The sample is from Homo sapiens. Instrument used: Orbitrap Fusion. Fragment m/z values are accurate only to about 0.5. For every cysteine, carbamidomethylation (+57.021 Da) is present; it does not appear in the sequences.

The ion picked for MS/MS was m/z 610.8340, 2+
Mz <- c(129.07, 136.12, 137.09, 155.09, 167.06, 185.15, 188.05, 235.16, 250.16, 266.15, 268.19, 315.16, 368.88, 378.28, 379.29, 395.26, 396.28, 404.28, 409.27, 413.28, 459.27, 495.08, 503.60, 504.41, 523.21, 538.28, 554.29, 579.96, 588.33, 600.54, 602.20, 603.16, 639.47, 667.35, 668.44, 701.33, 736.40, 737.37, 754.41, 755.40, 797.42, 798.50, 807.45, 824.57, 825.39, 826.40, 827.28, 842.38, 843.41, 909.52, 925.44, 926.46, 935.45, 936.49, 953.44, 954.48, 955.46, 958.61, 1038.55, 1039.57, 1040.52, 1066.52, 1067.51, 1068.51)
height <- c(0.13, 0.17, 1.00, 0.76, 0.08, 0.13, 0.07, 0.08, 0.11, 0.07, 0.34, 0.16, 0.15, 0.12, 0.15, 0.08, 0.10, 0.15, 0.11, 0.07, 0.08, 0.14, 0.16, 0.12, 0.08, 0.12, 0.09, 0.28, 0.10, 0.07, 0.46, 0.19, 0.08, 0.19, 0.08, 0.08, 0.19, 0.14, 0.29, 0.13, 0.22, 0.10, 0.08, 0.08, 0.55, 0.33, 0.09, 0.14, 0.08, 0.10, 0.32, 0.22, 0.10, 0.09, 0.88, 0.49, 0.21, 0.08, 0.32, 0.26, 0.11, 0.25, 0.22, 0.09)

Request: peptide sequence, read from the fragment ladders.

Precursor m/z = 610.8340, charge = 2+, neutral mass = 1219.653 Da.

y series (read from the C-terminus; start 19.018, water plus a proton):
y ion 155.09: +136.07 = residues left unassigned
y ion 268.19: +113.10 = L/I
y ion 396.28: +128.09 = K/Q
y ion 554.29: +158.01 = a gap (could be A + S, or G + T, in either order)
Gap from the last y ion to MH+: 666.37 = residues left unassigned

b ladder as read from the N-terminus, with a proton (1.007) as the base:
b ion 409.27: +408.26 = residues left unassigned
b ion 538.28: +129.01 = E
b ion 667.35: +129.07 = E
b ion 754.41: +87.06 = S
b ion 825.39: +70.98 = A
b ion 953.44: +128.05 = K/Q
b ion 1066.52: +113.08 = L/I
(MH+ - H2O) less the final b ion: 136.13 = residues left unassigned

Together the steps give (408.26 Da)EESA(K/Q)L(136.07 Da), with each open stretch written as its mass. I and L are not distinguished.

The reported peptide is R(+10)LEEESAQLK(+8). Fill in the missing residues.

- R(+10)LE: calculated 408.236, observed 408.26
- K(+8): calculated 136.109, observed 136.07
Calculated mass 1219.653 Da; observed 1219.653 Da.

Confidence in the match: 0.99
Peaks accounted for: 137.09 (y1-H2O+); 155.09 (y1+); 250.16 (y2-H2O+); 268.19 (y2+); 378.28 (y3-H2O+); 396.28 (y3+); 409.27 (b3+); 413.28 (b7++); 538.28 (b4+); 554.29 (y5+); 602.20 (precursor-H2O++); 639.47 (a5+); 667.35 (b5+); 668.44 (b5+ isotope); 736.40 (b6-H2O+); 754.41 (b6+); 755.40 (b6+ isotope); 797.42 (a7+); 807.45 (b7-H2O+); 825.39 (b7+); 826.40 (b7+ isotope); 935.45 (b8-H2O+); 953.44 (b8+); 954.48 (b8+ isotope); 1066.52 (b9+)